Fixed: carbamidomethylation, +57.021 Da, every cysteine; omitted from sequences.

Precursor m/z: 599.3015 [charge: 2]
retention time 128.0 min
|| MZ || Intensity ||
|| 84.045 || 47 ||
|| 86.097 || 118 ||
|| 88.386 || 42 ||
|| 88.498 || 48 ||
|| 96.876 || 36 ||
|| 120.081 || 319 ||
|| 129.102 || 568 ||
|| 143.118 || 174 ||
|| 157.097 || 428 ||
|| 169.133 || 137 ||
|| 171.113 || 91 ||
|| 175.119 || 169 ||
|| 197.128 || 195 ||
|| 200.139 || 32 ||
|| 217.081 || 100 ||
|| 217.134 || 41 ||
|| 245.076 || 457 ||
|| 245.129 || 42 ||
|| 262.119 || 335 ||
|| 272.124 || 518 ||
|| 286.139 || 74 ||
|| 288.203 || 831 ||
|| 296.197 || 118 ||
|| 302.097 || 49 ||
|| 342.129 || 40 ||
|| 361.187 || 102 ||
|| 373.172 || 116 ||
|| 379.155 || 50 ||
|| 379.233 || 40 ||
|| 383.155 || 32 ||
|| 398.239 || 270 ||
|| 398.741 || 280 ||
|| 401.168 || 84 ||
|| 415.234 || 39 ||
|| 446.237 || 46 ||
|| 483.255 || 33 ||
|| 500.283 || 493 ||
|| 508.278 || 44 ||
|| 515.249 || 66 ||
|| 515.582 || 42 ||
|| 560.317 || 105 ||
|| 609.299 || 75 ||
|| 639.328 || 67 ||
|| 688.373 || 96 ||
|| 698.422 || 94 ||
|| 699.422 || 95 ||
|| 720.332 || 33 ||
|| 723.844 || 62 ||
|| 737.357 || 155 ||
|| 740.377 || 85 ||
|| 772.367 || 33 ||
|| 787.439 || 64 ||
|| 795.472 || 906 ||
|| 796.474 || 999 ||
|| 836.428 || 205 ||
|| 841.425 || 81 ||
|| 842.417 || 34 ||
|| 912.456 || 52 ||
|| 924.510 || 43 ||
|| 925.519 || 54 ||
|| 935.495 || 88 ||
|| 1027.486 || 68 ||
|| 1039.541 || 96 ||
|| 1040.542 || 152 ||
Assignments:
m/z 175.119: y1 +R
m/z 639.328: y5
m/z 740.377: y6 +T
m/z 841.425: y7 +T
m/z 912.456: y8 +A
m/z 1027.486: y9 +D
m/z 171.113: b2 +GL
m/z 286.139: b3 +D
m/z 143.118: a2
m/z 86.097: immonium L/I
Candidate peptides:
1. GLDATTYVAMR (confidence 90%)
Chemical formula: C51H84N14O17S | Monoisotopic mass: 1196.5860 Da | Precursor mass error: +2.1 ppm | Matched intensity: 9% | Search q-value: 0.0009 | Measured neutral mass: 1196.588 Da
Apparently also in the isolation window: GVDEPVVPDIR (2+), giving b2 157.097, b3 272.124, y2 288.203, b4 401.168, y4 500.283, y6 698.422, y7 795.472, y8 924.510, y9 1039.541

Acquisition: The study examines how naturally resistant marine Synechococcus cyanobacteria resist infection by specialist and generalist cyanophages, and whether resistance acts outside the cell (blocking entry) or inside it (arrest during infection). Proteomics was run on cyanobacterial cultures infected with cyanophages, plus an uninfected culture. Conditions of this sample: organism: Synechococcus; treatment: cyanophage infection. Enzyme: trypsin. The mass spectrometer used was Q Exactive, with HCD as the fragmentation method.